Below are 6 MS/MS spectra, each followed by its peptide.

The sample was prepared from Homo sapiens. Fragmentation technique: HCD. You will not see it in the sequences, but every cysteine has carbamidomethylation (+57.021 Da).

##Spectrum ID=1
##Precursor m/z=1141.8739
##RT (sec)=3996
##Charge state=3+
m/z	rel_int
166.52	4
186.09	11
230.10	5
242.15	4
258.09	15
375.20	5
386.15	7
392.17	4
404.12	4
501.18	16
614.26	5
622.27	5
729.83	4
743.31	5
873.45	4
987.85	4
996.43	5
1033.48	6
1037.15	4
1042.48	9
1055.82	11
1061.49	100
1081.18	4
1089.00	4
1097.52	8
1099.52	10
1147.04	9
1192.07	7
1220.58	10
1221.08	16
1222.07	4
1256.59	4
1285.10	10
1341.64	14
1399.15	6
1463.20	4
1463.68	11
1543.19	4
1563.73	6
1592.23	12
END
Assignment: AGLPCQDLEFVQFHPTGIYGAGCLITEGCRG
Confidence: highly likely, 90%
Identified fragments: y28^3 1061.49, y22^2 M+1 1221.08, internal-PCQD 501.18, y24^2 1341.64, internal-GAG 186.09, y23^2 1285.10, y22^2 1220.58, y21^2 1147.04, y20^2 1097.52, internal-PCQ 386.15, y19^2 1033.48, y25^2 1399.15, internal-PCQDL 614.26, internal-FVQ 375.20, y26^2 1463.20, y20-17^2 1089.00, y3 392.17, y27^2 1543.19, b3 242.15, internal-CQD 404.12

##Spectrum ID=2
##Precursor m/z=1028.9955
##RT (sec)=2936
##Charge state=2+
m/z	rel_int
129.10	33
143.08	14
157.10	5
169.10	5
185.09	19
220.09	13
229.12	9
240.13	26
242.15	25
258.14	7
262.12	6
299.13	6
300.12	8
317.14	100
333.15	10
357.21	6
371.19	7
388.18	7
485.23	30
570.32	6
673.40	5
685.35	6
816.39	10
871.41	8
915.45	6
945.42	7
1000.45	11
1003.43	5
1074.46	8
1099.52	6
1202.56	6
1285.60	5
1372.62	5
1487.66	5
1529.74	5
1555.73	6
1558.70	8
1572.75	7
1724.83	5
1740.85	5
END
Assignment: [+43.0058]-VVEKADSWVEKEEPAPSN
Confidence: almost certain, 99%
Identified fragments: y3 317.14, y5 485.23, internal-EK-18 240.13, b2 242.15, internal-PS 185.09, b1 143.08, y2 220.09, y9 1000.45, internal-VE 229.12, y3-17 300.12, y8 871.41, y14 1558.70, y4 388.18, internal-EK 258.14, b13 1572.75, b3 371.19, b13-17 1555.73, b6 685.35, y3-18 299.13, internal-VEK 357.21, y10 1099.52, b5 570.32, internal-PS-28 157.10, y12 1372.62, y13 1487.66, b15 1740.85, y11 1285.60, internal-PA 169.10

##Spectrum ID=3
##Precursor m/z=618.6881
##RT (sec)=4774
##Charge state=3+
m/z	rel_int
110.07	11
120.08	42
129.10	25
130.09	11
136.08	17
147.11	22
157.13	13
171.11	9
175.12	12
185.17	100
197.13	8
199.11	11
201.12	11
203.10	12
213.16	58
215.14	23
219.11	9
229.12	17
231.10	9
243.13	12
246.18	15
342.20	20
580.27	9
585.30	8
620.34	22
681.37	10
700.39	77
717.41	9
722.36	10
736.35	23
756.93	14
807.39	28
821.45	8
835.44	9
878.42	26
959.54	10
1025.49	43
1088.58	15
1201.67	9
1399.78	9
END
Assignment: IVELPTLEELKVDEVK
Confidence: almost certain, 99%
Identified fragments: a2 185.17, y12^2 700.39, b2 213.16, y1-18 129.10, internal-TL 215.14, y1 147.11, b3 342.20, internal-VE 229.12, y2 246.18, y9 1088.58, y13^2 756.93, internal-EL 243.13, y1-17 130.09, internal-VE-28 201.12, internal-PT 199.11, y8 959.54, y12 1399.78, y6 717.41, internal-PT-28 171.11, y10 1201.67, y14^2 821.45, internal-TL-18 197.13

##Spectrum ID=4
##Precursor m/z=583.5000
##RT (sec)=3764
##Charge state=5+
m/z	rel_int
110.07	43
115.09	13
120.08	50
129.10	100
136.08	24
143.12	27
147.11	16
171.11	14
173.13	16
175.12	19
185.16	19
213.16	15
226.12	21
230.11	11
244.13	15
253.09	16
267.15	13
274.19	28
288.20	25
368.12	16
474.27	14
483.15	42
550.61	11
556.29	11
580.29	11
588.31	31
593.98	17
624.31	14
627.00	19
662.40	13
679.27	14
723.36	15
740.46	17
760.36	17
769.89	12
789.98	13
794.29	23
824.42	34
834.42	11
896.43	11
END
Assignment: DDHDPVDKIVLQKYHTINGHNAEVR
Confidence: almost certain, 99%
Identified fragments: Imm-H 110.07, b4 483.15, y5 588.31, y2 274.19, Imm-Y 136.08, b7 794.29, y16^3 627.00, y1 175.12, y15^3 593.98, b3 368.12, y4 474.27, b11^2 624.31, b6 679.27, y13^2 769.89, b14^3 556.29, y8 896.43

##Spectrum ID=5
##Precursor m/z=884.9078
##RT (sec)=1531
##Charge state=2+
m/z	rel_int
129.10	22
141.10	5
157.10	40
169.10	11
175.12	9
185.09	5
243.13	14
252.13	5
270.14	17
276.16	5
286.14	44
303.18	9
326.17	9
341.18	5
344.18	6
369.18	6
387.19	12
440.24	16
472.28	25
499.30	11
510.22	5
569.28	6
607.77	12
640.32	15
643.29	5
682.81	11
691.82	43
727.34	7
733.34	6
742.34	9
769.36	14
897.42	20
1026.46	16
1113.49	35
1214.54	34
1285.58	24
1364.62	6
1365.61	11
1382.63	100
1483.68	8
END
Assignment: [+43.0058]-LETPATSEQEAEHQR
Confidence: almost certain, 99%
Identified fragments: y12 1382.63, b2 286.14, y12^2 691.82, b1 157.10, y9 1113.49, y10 1214.54, y11 1285.58, a1 129.10, y7 897.42, internal-TPA 270.14, y3 440.24, y8 1026.46, y5 640.32, y6 769.36, b3 387.19, y10^2 607.77, y12-17 1365.61, internal-PA 169.10, y12-18^2 682.81, y13^2 742.34, y1 175.12, y2 303.18, y13 1483.68, y4 569.28, y13-18^2 733.34, b3-18 369.18, y12-18 1364.62, internal-TPA-18 252.13, y11^2 643.29, internal-PA-28 141.10

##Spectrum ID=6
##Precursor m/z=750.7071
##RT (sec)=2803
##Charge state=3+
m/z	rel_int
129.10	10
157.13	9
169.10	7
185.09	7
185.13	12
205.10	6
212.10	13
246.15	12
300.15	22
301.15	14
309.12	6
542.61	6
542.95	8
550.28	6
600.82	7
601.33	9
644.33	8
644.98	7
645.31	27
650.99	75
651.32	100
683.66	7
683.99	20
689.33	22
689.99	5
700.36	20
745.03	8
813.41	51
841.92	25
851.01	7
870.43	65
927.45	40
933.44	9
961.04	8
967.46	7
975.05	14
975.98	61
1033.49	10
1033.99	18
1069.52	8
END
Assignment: LADPNGGPEGEEQIRGALAEAR
Confidence: highly likely, 90%
Identified fragments: y19^3 M+1 651.32, y19^3 650.99, y17^2 870.43, y19^2 975.98, y15^2 813.41, y18^2 927.45, y16^2 841.92, y20^3 689.33, b3 300.15, y13^2 700.36, y20^2 M+1 1033.99, internal-PN 212.10, y2 246.15, b2 185.13, y20^2 1033.49, a2 157.13, prec-17^3 745.03, y19-17^2 967.46